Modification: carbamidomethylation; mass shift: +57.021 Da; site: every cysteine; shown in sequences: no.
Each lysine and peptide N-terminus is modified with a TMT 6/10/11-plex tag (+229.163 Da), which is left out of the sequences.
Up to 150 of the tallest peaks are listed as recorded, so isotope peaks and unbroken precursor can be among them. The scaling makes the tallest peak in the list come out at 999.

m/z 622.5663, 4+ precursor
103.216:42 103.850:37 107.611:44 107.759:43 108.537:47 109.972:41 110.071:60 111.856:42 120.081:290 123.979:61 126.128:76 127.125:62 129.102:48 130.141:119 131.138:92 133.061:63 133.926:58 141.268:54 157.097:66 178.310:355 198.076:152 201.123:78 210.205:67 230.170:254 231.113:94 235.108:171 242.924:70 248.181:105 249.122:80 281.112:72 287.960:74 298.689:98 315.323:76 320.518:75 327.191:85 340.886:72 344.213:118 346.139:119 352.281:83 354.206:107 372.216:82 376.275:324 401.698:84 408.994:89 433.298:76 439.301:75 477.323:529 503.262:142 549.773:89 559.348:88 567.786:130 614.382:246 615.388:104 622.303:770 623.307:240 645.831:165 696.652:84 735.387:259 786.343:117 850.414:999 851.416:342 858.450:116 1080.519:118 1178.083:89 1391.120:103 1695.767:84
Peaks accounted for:
110.071	Imm-H
120.081	Imm-F
126.128	reporter
127.125	reporter
129.102	int. VG-CO
130.141	reporter
131.138	reporter
157.097	int. VG
201.123	int. TV
230.170	cleaved tag
231.113	int. FT-H2O
249.122	int. FT
298.689	y3-H2O++
344.213	b1+
372.216	y4++
376.275	y1+
477.323	y2+
503.262	y6++
567.786	y7++
614.382	y3+
615.388	y3+ isotope
645.831	y9++
735.387	b4+
850.414	b5+
851.416	b5+ isotope
858.450	y5+
1080.519	b7-H2O+
Proposed peptide: NYDLDFTVGVEFDEHTK 0.99
Monoisotopic mass: 2486.2371 Da
Matched intensity: 55%
From protein: Retinol-binding protein 2 (Rbp2, Q08652)

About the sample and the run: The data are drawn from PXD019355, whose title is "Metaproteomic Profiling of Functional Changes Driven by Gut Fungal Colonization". Sample source (organism): Mus musculus. Cleaved with trypsin. Setup: Orbitrap Fusion Lumos, HCD.